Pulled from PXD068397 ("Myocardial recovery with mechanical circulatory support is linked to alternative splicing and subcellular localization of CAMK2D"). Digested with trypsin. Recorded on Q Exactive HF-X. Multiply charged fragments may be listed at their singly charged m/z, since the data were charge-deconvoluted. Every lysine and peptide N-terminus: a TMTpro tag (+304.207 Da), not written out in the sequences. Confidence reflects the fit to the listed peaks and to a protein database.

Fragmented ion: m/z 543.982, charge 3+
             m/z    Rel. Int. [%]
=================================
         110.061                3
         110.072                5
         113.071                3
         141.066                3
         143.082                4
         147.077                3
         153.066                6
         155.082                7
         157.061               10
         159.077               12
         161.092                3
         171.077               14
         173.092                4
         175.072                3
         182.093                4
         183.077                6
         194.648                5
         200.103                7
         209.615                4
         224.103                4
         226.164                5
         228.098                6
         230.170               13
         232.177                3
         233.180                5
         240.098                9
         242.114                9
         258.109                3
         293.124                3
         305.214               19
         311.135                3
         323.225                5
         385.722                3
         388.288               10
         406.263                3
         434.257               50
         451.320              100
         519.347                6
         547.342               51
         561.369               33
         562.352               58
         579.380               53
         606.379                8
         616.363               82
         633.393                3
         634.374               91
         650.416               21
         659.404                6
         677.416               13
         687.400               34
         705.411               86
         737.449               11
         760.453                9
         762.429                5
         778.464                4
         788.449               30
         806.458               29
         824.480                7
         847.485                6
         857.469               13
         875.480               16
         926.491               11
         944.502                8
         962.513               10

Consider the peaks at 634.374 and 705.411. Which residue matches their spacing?
The observed gap, 71.037, agrees with the residue mass of alanine (A), 71.037.

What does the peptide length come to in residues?
A total of 10 residues.

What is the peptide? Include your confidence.
1. ELSATSSAQK (99%)

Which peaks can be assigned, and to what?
{"int. SA-H2O": 141.07, "int. SS-CO": 147.08, "int. AT-H2O": 155.08, "int. SS-H2O": 157.06, "int. SA": 159.08, "int. AT": 173.09, "int. SS": 175.07, "int. AQ": 200.10, "y1++": 226.16, "intact tag": 305.21, "a1": 406.26, "b1": 434.26, "y1": 451.32, "a2": 519.35, "b2": 547.34, "y2-H2O": 561.37, "y2-NH3": 562.35, "y2": 579.38, "a3": 606.38, "b3-H2O": 616.36, "y3-NH3": 633.39, "b3": 634.37, "y3": 650.42, "a4": 677.42, "b4-H2O": 687.40, "b4": 705.41, "y4": 737.45, "a5": 778.46, "b5-H2O": 788.45, "b5": 806.46, "y5": 824.48, "b6-H2O": 875.48, "b7-H2O": 962.51}

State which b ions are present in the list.
b1, b2, b3, b4 and b5.